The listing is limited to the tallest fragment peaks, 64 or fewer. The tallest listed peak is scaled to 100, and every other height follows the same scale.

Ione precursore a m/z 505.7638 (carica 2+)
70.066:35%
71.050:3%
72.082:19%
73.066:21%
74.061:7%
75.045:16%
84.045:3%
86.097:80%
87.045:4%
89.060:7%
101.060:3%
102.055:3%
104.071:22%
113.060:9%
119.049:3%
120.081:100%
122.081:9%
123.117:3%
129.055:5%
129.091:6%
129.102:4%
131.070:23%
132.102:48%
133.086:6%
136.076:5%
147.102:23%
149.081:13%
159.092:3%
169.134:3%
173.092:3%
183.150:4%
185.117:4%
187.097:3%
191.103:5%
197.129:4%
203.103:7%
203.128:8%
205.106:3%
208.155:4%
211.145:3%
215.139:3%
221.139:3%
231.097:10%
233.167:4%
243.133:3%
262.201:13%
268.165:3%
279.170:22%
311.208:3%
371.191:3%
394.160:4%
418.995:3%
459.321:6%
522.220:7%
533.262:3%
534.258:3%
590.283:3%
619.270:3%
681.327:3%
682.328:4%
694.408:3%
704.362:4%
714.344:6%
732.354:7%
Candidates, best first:
1. TEYAGPLFI 0.99
Chemical formula: C49H71N9O14; Share of listed intensity explained: 55%; Cleavages seen: 6 of 8; Protein match: Very-long-chain enoyl-CoA reductase (TECR, Q9NZ01); Taxon: Homo sapiens; Residues the ladder does not order: T1-E2, A4-G5
Ion assignments: imm. F 120.081 | imm. L/I 86.097 | y1 132.102 | imm. P 70.066 | y2 279.170 | b2 231.097 | b5 522.220 | a1 74.061 | b7 732.354 | a2 203.103 | b7-H2O 714.344 | imm. Y 136.076 | b3 394.160 | a7 704.362 | int PL-CO 183.150 | imm. E-H2O 84.045 | int GPL 268.165 | int PL 211.145 | imm. E 102.055 | b6 619.270

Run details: The analysed material came from Homo sapiens. The workflow contained no protease digestion step. Instrument: Q Exactive (fragmentation by HCD).